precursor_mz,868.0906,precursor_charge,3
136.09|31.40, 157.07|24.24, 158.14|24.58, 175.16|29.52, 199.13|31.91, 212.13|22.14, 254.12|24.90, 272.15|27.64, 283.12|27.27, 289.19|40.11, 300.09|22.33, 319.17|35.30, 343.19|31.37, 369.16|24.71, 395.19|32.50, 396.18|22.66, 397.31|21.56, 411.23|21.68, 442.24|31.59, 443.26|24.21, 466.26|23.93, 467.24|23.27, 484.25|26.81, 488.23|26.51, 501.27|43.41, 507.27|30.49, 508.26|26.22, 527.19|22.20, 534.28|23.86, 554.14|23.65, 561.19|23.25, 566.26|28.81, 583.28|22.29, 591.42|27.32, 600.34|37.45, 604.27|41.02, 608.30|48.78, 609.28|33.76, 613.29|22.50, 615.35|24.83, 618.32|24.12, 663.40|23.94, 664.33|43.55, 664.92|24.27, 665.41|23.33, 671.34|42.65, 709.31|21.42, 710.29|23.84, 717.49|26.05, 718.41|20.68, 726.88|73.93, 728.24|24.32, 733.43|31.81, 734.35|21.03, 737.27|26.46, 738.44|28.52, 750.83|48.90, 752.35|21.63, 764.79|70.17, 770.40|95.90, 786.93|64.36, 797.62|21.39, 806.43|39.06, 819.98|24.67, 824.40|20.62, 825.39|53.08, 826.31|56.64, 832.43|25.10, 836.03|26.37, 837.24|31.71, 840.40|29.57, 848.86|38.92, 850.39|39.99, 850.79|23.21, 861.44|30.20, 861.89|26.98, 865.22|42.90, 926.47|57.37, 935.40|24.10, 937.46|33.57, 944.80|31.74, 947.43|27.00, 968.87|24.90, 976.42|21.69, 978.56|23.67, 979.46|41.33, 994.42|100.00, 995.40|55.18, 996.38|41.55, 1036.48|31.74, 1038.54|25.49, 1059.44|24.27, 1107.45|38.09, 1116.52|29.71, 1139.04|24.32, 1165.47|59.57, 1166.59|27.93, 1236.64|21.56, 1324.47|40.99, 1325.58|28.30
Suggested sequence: VAHSIGVSVEGELGC[Carbamidomethyl]LGSLETGMGDK
Confidence: 98%
Lower-ranked matches: none
Mods: carbamidomethylation on C15
Formula: C108H180N30O40S2
Mass error: +3.3 ppm
Protein's organism: Trichodesmium erythraeum
Measured neutral mass: 2601.250 Da
Stretches of unproven order: V1-S4, I5-G6, V9-E10, G14-C15, S18-L19, G22-M23, G24-K26
Assigned peaks: y3 +GDK 319.17 | y5 +GM 507.27 | y5++ 254.12 | y6 +T 608.30 | y7 +E 737.27 | y7++ 369.16 | y9 +SL 937.46 | y10 +G 994.42 | y11 +L 1107.45 | y13 +GC[Carbamidomethyl] 1324.47 | y18++ 926.47 | b4 395.19 | b6++ +IG 283.12 | b7 +V 664.33 | b10 +SVE 979.46 | b11 +G 1036.48 | b12 +E 1165.47 | b12++ 583.28 | y10-H2O 976.42 | b17-H2O++ 824.40 | b9-H2O or y8-H2O 832.43 | y8 or b9 850.39 | y10 M+1 995.40 | b12 M+1 1166.59 | y13 M+1 1325.58

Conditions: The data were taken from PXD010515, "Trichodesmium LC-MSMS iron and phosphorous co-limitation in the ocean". The sample was prepared from Trichodesmium erythraeum IMS101. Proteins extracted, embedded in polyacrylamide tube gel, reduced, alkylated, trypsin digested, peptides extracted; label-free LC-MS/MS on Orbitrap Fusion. Sample conditions: strain: IMS101. Protein cleavage by trypsin. Instrument: Orbitrap Fusion. MS2 resolution: low (0.5 m/z tolerance).